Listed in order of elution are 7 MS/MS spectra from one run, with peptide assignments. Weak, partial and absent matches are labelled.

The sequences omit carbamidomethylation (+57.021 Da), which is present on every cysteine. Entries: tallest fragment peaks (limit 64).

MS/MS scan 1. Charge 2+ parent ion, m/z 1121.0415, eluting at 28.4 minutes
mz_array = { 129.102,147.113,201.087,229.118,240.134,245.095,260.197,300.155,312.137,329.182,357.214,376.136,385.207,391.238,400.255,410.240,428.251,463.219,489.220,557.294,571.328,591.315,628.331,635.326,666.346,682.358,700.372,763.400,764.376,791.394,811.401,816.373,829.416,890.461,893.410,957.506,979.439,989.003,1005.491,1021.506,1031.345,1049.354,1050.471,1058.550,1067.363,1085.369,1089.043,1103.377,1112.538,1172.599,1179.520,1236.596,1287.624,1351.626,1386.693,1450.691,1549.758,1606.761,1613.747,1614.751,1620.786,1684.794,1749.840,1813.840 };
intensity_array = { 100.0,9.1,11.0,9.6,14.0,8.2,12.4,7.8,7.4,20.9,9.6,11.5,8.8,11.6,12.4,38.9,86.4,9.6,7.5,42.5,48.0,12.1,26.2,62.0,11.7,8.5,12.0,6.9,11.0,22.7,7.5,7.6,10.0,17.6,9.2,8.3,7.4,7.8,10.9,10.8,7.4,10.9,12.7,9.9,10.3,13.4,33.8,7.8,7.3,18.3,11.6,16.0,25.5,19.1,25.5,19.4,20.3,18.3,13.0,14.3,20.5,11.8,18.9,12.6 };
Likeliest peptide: AEKVEAYVDNTKEEPM(+15.99)MLK 95% or AEKVEAYVDNTKEEPMM(+15.99)LK 5%
The fragments leave the site open.
Theoretical neutral mass: 2240.0705 Da
Bonds covered: 15 of 18
Peak identities (best match):
129.102 → y1-H2O+
147.113 → y1+
201.087 → b2+
229.118 → int. VE
245.095 → int. PM(+15.99)
260.197 → y2+
300.155 → int. VEA
329.182 → b3+
357.214 → int. EKV
376.136 → int. PM(+15.99)M
391.238 → y3+
400.255 → a4+
410.240 → b4-H2O+
428.251 → b4+
463.219 → int. VEAY
489.220 → int. PM(+15.99)ML
557.294 → b5+
571.328 → y5-CH4SO+
628.331 → b6+
635.326 → y5+
700.372 → y6-CH4SO+
763.400 → a7+
764.376 → y6+
791.394 → b7+
829.416 → y7-CH4SO+
890.461 → b8+
893.410 → y7+
957.506 → y8-CH4SO+
1005.491 → b9+
1021.506 → y8+
1058.550 → y9-CH4SO+
1089.043 → precursor-CH4SO++
1112.538 → precursor-NH3++
1172.599 → y10-CH4SO+
1236.596 → y10+
1287.624 → y11-CH4SO+
1351.626 → y11+
1386.693 → y12-CH4SO+
1450.691 → y12+
1549.758 → y13-CH4SO+
1606.761 → b14+
1613.747 → y13+
1614.751 → y13+ isotope
1620.786 → y14-CH4SO+
1684.794 → y14+
1749.840 → y15-CH4SO+
1813.840 → y15+

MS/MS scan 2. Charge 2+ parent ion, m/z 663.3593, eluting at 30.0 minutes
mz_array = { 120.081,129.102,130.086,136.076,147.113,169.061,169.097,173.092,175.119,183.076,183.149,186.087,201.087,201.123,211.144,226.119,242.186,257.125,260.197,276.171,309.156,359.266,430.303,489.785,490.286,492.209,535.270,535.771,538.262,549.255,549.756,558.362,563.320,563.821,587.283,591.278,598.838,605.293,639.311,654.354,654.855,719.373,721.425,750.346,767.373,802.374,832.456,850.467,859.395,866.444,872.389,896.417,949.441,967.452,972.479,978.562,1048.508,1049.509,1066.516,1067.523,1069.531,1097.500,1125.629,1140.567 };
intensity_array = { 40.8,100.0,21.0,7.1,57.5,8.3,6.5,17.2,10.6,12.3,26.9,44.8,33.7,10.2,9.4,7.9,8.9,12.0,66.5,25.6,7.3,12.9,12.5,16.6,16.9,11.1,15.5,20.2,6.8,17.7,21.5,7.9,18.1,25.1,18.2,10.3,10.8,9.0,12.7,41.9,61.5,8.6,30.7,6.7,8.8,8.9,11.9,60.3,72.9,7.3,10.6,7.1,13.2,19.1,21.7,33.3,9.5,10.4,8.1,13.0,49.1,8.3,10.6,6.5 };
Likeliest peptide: EAFKEYQAVLK 99%
Theoretical neutral mass: 1324.7027 Da
Bonds covered: 10 of 10
Peak identities:
120.081 → imm F
129.102 → y1-H2O+
130.086 → y1-NH3+
136.076 → imm Y
147.113 → y1+
173.092 → a2+
183.076 → b2-H2O+
201.087 → b2+
242.186 → y2-H2O+
260.197 → y2+
276.171 → int. FK
359.266 → y3+
430.303 → y4+
489.785 → y8++
490.286 → y8++ isotope
492.209 → int. EYQA
558.362 → y5+
563.320 → y9++
563.821 → y9++ isotope
587.283 → b5-H2O+
598.838 → y10++
605.293 → b5+
654.354 → precursor-H2O++
654.855 → precursor-H2O++ isotope
721.425 → y6+
750.346 → b6-H2O+
832.456 → y7-H2O+
850.467 → y7+
896.417 → b7+
949.441 → b8-H2O+
967.452 → b8+
978.562 → y8+
1048.508 → b9-H2O+
1049.509 → b9-H2O+ isotope
1066.516 → b9+
1125.629 → y9+
Probable co-eluting peptide: ANAPIGYTAYER, 2+, precursor 663.33. Ions: y1+ 175.119, b2+ 186.087, b3+ 257.125, y4+ 538.262, y5+ 639.311, y6+ 802.374, y7+ 859.395, y8+ 972.479, y9+ 1069.531, y10+ 1140.567

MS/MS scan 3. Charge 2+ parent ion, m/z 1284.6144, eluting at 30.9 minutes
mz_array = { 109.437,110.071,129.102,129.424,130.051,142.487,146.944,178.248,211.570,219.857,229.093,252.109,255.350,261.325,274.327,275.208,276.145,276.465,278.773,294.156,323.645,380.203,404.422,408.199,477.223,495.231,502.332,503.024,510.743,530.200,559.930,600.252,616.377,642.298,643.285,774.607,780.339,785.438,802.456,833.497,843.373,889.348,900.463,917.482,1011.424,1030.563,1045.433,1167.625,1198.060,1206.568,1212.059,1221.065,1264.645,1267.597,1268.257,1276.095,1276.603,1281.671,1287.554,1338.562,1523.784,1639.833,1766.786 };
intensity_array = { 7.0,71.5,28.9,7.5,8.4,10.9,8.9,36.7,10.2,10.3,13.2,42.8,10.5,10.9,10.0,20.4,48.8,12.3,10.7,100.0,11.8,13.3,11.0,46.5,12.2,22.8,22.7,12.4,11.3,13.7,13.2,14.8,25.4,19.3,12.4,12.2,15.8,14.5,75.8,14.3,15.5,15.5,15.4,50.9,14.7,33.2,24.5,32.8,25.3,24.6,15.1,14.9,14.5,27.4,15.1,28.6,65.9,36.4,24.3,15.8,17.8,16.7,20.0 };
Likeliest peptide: GVHNSFNSSDEINHLDWNNLKK 99%
Theoretical neutral mass: 2567.2153 Da
Bonds covered: 15 of 21
Peak identities:
110.071 → imm H
129.102 → a2+
229.093 → int. NN
252.109 → int. HN
275.208 → y2+
276.145 → b3-H2O+
294.156 → b3+
380.203 → a4+
408.199 → b4+
477.223 → b5-H2O+
495.231 → b5+
502.332 → y4+
530.200 → int. DWNN
616.377 → y5+
642.298 → b6+
802.456 → y6+
843.373 → b8+
900.463 → y7-NH3+
917.482 → y7+
1030.563 → y8+
1045.433 → b10+
1167.625 → y9+
1198.060 → y20-NH3++
1206.568 → y20++
1264.645 → y10-NH3+
1276.095 → precursor-NH3++
1276.603 → precursor-NH3++ isotope
1281.671 → y10+
1287.554 → b12+
1523.784 → y12+

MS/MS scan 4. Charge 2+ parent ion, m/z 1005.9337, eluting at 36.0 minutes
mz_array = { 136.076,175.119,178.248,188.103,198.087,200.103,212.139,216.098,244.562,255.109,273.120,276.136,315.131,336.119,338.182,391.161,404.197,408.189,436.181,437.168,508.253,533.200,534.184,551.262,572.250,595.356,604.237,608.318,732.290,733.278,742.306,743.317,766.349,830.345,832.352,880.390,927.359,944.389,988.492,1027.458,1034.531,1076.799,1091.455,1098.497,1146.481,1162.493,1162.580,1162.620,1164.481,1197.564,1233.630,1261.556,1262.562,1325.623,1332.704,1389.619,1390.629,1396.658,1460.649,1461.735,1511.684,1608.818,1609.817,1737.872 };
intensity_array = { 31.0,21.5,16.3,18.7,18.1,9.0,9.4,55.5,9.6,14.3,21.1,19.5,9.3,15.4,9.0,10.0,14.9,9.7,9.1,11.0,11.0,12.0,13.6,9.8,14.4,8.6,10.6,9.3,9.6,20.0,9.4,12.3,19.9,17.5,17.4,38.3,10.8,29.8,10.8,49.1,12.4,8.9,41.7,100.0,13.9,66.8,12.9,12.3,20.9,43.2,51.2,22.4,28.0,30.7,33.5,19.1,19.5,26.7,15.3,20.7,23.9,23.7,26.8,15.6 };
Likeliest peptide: NTGYDAQVAFNSGNSM(+15.99)YR 99%
Theoretical neutral mass: 2009.8538 Da
Bonds covered: 14 of 17
Peak identities:
136.076 → imm Y
175.119 → y1+
188.103 → a2+
198.087 → b2-H2O+
200.103 → int. AQ
216.098 → b2+
255.109 → b3-H2O+
273.120 → b3+
315.131 → int. DAQ
336.119 → int. GYD
338.182 → y2+
408.189 → a4+
436.181 → b4+
437.168 → int. TGYD
508.253 → y4-CH4SO+
533.200 → b5-H2O+
534.184 → b5-NH3+
572.250 → y4+
604.237 → b6-H2O+
732.290 → b7-H2O+
733.278 → b7-NH3+
743.317 → y6+
766.349 → y7-CH4SO+
830.345 → y7+
832.352 → b8-NH3+
880.390 → y8-CH4SO+
927.359 → y8-NH3+
944.389 → y8+
1027.458 → y9-CH4SO+
1091.455 → y9+
1098.497 → y10-CH4SO+
1162.493 → y10+
1197.564 → y11-CH4SO+
1261.556 → y11+
1262.562 → y11+ isotope
1325.623 → y12-CH4SO+
1389.619 → y12+
1390.629 → y12+ isotope
1396.658 → y13-CH4SO+
1460.649 → y13+
1511.684 → y14-CH4SO+
Probable co-eluting peptide: M(+15.99)KQFEVAQNQLAQAFSR, 2+, precursor 1006.50. Ions: b2+ 276.136, b3+ 404.197, b4+ 551.262, y5+ 608.318, y9+ 1034.531, y11+ 1233.630, y12+ 1332.704, y13+ 1461.735, y14+ 1608.818

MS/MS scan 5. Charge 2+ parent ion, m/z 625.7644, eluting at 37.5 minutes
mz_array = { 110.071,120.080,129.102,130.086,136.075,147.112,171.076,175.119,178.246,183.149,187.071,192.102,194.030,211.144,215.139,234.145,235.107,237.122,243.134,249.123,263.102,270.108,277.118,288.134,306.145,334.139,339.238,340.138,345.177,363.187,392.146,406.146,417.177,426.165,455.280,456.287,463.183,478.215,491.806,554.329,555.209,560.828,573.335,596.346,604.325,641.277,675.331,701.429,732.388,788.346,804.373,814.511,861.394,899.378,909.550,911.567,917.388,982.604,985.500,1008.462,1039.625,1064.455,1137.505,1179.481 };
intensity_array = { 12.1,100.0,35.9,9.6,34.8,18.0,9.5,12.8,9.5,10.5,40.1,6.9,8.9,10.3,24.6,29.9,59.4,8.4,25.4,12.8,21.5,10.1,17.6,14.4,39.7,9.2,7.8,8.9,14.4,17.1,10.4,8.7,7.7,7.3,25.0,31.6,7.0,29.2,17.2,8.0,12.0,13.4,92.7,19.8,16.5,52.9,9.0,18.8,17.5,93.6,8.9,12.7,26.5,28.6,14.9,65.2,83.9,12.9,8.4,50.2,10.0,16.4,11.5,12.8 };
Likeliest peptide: ADFEFYDESK 99%
Theoretical neutral mass: 1249.5139 Da
Bonds covered: 9 of 9
Peak identities:
120.080 → imm F
129.102 → y1-H2O+
130.086 → y1-NH3+
136.075 → imm Y
147.112 → y1+
187.071 → b2+
234.145 → y2+
235.107 → int. DF-CO
249.123 → int. FE-CO
263.102 → int. DF
277.118 → int. FE
306.145 → a3+
334.139 → b3+
345.177 → y3-H2O+
363.187 → y3+
392.146 → int. DFE
426.165 → int. FYD
463.183 → b4+
478.215 → y4+
555.209 → int. EFYD
641.277 → y5+
788.346 → y6+
899.378 → y7-H2O+
917.388 → y7+
1064.455 → y8+
1179.481 → y9+

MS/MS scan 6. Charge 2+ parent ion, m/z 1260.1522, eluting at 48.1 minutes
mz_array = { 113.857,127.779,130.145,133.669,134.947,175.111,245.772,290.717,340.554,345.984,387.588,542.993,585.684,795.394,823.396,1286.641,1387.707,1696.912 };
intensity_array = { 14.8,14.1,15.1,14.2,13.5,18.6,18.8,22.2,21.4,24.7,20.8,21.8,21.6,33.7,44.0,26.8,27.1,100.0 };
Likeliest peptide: ENLSEHLPIVTPVTSADDILEAR 60%
Peak identities:
795.394 → a7+
823.396 → b7+
1286.641 → y12+
1387.707 → y13+
1696.912 → y16+

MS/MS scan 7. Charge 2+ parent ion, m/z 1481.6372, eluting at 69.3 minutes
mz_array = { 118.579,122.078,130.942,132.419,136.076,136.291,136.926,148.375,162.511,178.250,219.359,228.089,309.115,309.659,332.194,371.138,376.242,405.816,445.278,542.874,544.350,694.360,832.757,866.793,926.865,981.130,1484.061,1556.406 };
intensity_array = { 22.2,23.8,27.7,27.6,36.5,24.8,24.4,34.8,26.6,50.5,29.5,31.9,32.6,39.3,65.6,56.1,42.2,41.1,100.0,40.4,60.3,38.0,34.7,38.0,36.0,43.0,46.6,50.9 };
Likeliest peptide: (-17.03)-QMQMCMQQNM(+15.99)QAASTFM(+15.99)QDLVLNAK 15% or (-17.03)-QMQMCM(+15.99)QQNMQAASTFM(+15.99)QDLVLNAK 15% or (-17.03)-QMQM(+15.99)CMQQNMQAASTFM(+15.99)QDLVLNAK 10% or (-17.03)-QMQMCM(+15.99)QQNM(+15.99)QAASTFMQDLVLNAK 5%
The fragments leave the site open.
Peak identities (best match):
332.194 → y3+
371.138 → b3+
445.278 → y4+
544.350 → y5+

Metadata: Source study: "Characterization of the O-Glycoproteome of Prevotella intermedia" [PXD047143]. Source species: Prevotella intermedia ATCC 25611 = DSM 20706. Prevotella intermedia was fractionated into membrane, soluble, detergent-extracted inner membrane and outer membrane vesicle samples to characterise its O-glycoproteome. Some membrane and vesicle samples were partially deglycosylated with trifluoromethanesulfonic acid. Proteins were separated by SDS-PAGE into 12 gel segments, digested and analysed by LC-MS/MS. Conditions of this sample: strain: ATCC 25611. Proteins were cut into peptides with trypsin. The instrument used was Orbitrap Fusion Lumos.